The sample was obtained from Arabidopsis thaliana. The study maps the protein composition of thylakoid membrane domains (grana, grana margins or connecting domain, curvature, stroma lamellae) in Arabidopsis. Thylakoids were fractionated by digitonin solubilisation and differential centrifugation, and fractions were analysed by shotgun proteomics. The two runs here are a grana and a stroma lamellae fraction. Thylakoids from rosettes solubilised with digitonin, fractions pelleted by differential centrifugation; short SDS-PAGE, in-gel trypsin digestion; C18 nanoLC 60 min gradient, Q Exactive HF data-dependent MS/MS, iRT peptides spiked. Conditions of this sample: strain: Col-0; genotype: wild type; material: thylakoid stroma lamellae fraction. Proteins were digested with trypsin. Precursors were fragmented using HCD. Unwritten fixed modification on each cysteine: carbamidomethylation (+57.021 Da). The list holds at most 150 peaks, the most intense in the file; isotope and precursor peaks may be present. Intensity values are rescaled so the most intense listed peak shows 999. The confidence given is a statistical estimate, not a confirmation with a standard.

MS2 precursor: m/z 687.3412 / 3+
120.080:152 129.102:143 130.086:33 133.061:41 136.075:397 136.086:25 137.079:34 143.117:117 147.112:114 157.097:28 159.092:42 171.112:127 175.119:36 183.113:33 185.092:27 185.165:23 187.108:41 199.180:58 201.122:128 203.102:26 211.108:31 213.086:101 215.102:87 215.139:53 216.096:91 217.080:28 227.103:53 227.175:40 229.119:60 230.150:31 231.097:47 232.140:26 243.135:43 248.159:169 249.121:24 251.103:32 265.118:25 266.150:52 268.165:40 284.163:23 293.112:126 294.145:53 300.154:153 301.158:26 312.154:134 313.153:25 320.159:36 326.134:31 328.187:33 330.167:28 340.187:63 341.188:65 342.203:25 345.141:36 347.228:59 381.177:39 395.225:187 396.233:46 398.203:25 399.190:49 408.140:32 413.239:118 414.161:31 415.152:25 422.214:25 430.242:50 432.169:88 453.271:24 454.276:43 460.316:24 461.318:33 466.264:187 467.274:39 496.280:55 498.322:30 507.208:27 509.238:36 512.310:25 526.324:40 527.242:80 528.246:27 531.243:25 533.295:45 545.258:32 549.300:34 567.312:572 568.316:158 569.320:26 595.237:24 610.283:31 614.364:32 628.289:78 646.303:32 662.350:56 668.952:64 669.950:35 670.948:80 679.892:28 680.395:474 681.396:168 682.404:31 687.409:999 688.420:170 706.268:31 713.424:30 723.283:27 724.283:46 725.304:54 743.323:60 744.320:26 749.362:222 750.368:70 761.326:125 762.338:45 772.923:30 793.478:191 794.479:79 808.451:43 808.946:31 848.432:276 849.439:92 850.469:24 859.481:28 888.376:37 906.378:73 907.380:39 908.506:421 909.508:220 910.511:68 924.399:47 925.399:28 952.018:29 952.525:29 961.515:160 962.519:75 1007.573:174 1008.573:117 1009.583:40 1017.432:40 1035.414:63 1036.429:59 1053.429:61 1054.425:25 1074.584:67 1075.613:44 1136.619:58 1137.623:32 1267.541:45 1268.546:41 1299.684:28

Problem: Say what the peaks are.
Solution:
120.080  immonium F
129.102  y1-H2O
130.086  y1-NH3
136.075  immonium Y
137.079  immonium Y isotope
147.112  y1
183.113  TV-H2O internal
187.108  VS internal
199.180  LI-CO internal
201.122  TV internal
203.102  a2
211.108  EV-H2O internal
213.086  b2-H2O
215.102  VD internal
215.139  IT internal
216.096  SQ internal
217.080  TD internal
227.175  LI internal
229.119  EV internal
230.150  y2-H2O
231.097  b2
248.159  y2
249.121  FT internal
265.118  YE-CO internal
284.163  y5++
293.112  YE internal
312.154  b3-H2O
320.159  TAF internal
328.187  VDL internal
330.167  b3
342.203  DLI internal
345.141  QTD internal
395.225  y3
399.190  b4-H2O
408.140  DYE internal
432.169  SQTD internal
466.264  y4
507.208  DYEV internal
527.242  b5-H2O
528.246  b5-H2O isotope
545.258  b5
549.300  y5-H2O
567.312  y5
568.316  y5 isotope
569.320  y5 2nd isotope
628.289  b6-H2O
646.303  b6
680.395  y6
681.396  y6 isotope
682.404  y6 2nd isotope
743.323  b7-H2O
744.320  b7-H2O isotope
749.362  y13-H2O++
761.326  b7
793.478  y7
794.479  y7 isotope
906.378  b8-H2O
907.380  b8-H2O isotope
908.506  y8
909.508  y8 isotope
910.511  y8 2nd isotope
924.399  b8
925.399  b8 isotope
1007.573  y9
1008.573  y9 isotope
1009.583  y9 2nd isotope
1035.414  b9-H2O
1053.429  b9
1054.425  b9 isotope
1136.619  y10
1137.623  y10 isotope
1267.541  b11
1268.546  b11 isotope
1299.684  y11

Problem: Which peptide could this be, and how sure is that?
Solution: {"ETVSQTDYEVDLITAFTK": "99%"}